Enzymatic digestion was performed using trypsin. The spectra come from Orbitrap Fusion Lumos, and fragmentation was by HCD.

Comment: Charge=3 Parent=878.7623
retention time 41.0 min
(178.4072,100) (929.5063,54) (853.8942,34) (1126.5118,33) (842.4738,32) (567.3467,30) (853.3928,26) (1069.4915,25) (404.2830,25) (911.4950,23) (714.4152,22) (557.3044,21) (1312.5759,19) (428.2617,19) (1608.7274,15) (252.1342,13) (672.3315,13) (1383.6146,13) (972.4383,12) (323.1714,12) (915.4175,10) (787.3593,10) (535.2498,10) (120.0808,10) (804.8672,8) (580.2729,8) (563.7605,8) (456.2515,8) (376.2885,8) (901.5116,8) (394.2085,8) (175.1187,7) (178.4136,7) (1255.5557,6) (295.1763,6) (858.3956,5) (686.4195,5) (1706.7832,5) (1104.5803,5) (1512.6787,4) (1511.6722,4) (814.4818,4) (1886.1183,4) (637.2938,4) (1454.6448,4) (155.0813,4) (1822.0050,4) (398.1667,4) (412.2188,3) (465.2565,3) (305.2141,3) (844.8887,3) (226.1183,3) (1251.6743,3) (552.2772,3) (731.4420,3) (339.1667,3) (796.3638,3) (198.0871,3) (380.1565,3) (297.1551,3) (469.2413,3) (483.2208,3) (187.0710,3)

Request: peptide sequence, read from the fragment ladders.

The 3+ precursor at m/z 878.7623 corresponds to a neutral mass of 2633.265 Da.

With water plus a proton (19.018) as the starting point, the y ladder from the C-terminus reads:
y1 175.1187: +156.1009 = R
y? 428.2617: +253.1430 = a gap, perhaps P + R
y? 557.3044: +129.0427 = E
y? 672.3315: +115.0271 = D
y? 787.3593: +115.0278 = D
y? 858.3956: +71.0363 = A
y? 915.4175: +57.0219 = G
y? 972.4383: +57.0208 = G
y? 1069.4915: +97.0532 = P
y? 1126.5118: +57.0203 = G
y? 1255.5557: +129.0439 = E
y? 1312.5759: +57.0202 = G
y? 1383.6146: +71.0387 = A
y? 1454.6448: +71.0302 = A
y? 1511.6722: +57.0274 = G
y? 1608.7274: +97.0552 = P
Last y ion to whole peptide (MH+): 1025.54 = a gap, left open

b series, read from the N-terminus, starting from a proton (1.007):
b1 404.2830: +403.2757 = V with the terminal +304.21
b2 567.3467: +163.0637 = Y
b3 714.4152: +147.0685 = F
b4 842.4738: +128.0586 = Q
b5 929.5063: +87.0325 = S
b? 1251.6743: +322.1680 = a gap, left open

Between the cleavages of b 929.5063 and y 1608.7274, by the precursor mass: 97.05 = P

That gives (tmtpro)-VYFQSPPGAAGEGPGGADDE[gap 253.1430]R; these steps do not settle the rest.

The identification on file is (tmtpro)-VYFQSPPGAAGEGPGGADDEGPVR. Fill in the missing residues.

253.1430 = GPV (calculated 253.143)
Calculated mass 2633.268 Da; observed 2633.265 Da.

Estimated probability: 0.99
Matched peaks:
175.1187	y1 +R
428.2617	y4 +GPV
557.3044	y5 +E
672.3315	y6 +D
787.3593	y7 +D
858.3956	y8 +A
915.4175	y9 +G
972.4383	y10 +G
1069.4915	y11 +P
535.2498	y11²⁺
1126.5118	y12 +G
563.7605	y12²⁺
1255.5557	y13 +E
1312.5759	y14 +G
1383.6146	y15 +A
1454.6448	y16 +A
1511.6722	y17 +G
1608.7274	y18 +P
804.8672	y18²⁺
853.3928	y19²⁺ +P
404.2830	b1 +(tmtpro)-V
567.3467	b2 +Y
714.4152	b3 +F
842.4738	b4 +Q
929.5063	b5 +S
1251.6743	b9
911.4950	b5-H2O
376.2885	a1
686.4195	a3
814.4818	a4
901.5116	a5
155.0813	PG internal
187.0710	GE internal
226.1183	PGA internal
252.1342	PPG internal
297.1551	PGAA internal
323.1714	PPGA internal
339.1667	SPPG internal
394.2085	PPGAA internal
398.1667	PGGAD internal
483.2208	PGAAGE internal
120.0808	immonium F
305.2141	intact tag
853.8942	y19²⁺ isotope
1512.6787	y17 isotope